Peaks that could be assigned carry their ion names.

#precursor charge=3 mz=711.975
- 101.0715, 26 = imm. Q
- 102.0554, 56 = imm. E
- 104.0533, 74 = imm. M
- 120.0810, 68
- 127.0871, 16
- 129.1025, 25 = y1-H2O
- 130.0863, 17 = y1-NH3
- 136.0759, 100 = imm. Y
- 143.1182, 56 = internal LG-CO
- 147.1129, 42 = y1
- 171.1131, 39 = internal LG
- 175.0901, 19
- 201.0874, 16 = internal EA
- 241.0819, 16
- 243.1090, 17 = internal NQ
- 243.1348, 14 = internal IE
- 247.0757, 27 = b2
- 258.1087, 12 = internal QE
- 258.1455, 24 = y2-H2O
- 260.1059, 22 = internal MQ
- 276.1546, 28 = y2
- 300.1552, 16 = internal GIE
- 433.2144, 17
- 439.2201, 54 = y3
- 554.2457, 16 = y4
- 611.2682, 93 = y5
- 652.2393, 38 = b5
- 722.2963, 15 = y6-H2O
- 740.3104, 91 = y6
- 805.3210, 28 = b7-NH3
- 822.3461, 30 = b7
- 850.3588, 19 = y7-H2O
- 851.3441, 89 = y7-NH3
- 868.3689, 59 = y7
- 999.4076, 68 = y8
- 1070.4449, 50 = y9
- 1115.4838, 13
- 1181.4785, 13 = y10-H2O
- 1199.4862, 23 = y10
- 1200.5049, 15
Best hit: MDYNQLGIEAMQEGDYEK (confident)
Modifications: none
Calculated mass: 2132.9031 Da
Bonds covered: 13 of 17
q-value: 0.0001
Taxon: Bacillus subtilis
Observed mass: 2132.903 Da

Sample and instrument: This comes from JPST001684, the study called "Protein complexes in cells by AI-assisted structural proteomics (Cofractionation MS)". The biological material was derived from Bacillus subtilis subsp. subtilis str. 168. The digestion used trypsin. Note that the instrument was Q Exactive.